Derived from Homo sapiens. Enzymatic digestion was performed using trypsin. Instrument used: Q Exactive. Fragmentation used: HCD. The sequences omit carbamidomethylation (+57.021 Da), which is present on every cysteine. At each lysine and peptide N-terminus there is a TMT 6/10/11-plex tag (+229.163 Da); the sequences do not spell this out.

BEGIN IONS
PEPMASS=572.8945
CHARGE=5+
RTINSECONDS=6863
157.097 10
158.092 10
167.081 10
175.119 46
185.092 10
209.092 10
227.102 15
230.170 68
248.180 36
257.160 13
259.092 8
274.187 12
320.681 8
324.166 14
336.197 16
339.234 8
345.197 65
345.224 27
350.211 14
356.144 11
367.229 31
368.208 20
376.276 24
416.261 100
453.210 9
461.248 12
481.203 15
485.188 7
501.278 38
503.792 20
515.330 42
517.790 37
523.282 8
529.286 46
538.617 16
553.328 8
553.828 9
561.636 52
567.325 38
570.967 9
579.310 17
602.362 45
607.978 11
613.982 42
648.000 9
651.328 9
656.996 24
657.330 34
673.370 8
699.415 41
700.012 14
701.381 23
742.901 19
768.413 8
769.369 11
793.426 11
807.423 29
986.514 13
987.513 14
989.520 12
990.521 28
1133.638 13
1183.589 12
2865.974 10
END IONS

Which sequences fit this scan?
HPDRWIVPGGGM(ox)EPEEEPSVAAVR
Estimated confidence: 0.90
Not ruled out: nothing close

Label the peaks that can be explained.
158.092 = y1-NH3; 175.119 = y1; 230.170 = cleaved tag; 257.160 = y2-NH3; 274.187 = y2; 339.234 = a1; 345.224 = y3; 350.211 = y7^2+; 356.144 = internal EPE; 367.229 = b1; 368.208 = b4^2+; 416.261 = y4; 461.248 = b5^2+; 485.188 = internal EPEE; 515.330 = y5; 517.790 = b6^2+; 567.325 = b7^2+; 579.310 = b3; 602.362 = y6; 699.415 = y7; 701.381 = b11^2+; 1133.638 = b7; 1183.589 = y11

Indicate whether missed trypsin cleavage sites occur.
Missed sites: 1, after R4.

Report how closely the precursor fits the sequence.
m/z calculated: 572.8908. Resulting error: +6.4 ppm.